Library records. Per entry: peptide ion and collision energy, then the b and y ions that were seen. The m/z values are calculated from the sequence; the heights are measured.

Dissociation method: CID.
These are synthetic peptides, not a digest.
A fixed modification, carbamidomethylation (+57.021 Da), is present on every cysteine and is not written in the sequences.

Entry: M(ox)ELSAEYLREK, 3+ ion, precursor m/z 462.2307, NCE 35
277.085; 0.11 <b(2)>
354.706; 0.32 <y(5)++>
390.169; 0.11 <b(3)>
419.227; 0.16 <y(6)++>
454.745; 0.21 <y(7)++>
498.261; 0.74 <y(8)++>
545.341; 0.11 <y(4)>
554.803; 1.00 <y(9)++>
555.268; 0.74 <b(9)++>
619.790; 0.42 <b(10)++>

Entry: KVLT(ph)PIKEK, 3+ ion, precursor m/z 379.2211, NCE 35
147.113; 0.02 <y(1)>
276.155; 0.01 <y(2)>
307.697; 0.27 <y(5)++>
341.255; 1.00 <b(3)>
398.204; 0.02 <y(6)++>
404.250; 0.05 <y(3)>
454.746; 0.16 <y(7)++>
495.275; 0.01 <b(8)++>
504.280; 0.26 <y(8)++>
517.334; 0.01 <y(4)>
522.269; 0.02 <b(4)>
614.387; 0.02 <y(5)>

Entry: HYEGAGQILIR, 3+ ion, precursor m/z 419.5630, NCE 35
175.119; 0.12 <y(1)>
201.147; 0.02 <y(3)++>
257.689; 0.19 <y(4)++>
279.619; 0.04 <b(5)++>
288.203; 0.35 <y(2)>
308.130; 0.07 <b(6)++>
321.719; 0.10 <y(5)++>
350.229; 0.09 <y(6)++>
372.159; 0.42 <b(7)++>
385.748; 0.01 <y(7)++>
401.287; 1.00 <y(3)>
428.701; 0.36 <b(8)++>
478.780; 0.02 <y(9)++>
485.243; 0.25 <b(9)++>
487.194; 0.05 <b(4)>
514.371; 0.53 <y(4)>
541.785; 0.13 <b(10)++>
558.231; 0.31 <b(5)>
560.311; 0.02 <y(10)++>
615.252; 0.13 <b(6)>
642.430; 0.03 <y(5)>
699.451; 0.01 <y(6)>
743.311; 0.42 <b(7)>
856.395; 0.05 <b(8)>